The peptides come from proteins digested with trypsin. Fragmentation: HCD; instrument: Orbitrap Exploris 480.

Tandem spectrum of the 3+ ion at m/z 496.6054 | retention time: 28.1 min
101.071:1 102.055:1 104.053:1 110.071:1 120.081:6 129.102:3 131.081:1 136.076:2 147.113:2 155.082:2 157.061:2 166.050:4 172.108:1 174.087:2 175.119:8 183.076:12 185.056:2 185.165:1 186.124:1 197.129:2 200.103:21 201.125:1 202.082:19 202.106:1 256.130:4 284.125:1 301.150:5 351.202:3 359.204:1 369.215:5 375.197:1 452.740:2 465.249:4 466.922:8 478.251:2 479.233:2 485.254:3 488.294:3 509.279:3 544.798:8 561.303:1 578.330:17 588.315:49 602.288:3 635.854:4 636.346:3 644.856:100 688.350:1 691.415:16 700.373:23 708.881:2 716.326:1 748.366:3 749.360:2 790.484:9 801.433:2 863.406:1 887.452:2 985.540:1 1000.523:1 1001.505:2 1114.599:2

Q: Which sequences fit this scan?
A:
* AQLSALRMELAER 0.99

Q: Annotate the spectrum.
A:
101.071 imm Q
102.055 imm E
104.053 imm M
172.108 a_2
175.119 y_1
183.076 b_2-NH3
200.103 b_2
201.125 internal LS
375.197 y_3
452.740 y_7^2+
509.279 y_8^2+
544.798 y_9^2+
588.315 y_10^2+
635.854 y_11-H2O^2+
636.346 y_11-NH3^2+
644.856 y_11^2+
700.373 y_12-NH3^2+
708.881 y_12^2+
748.366 y_6
1000.523 b_9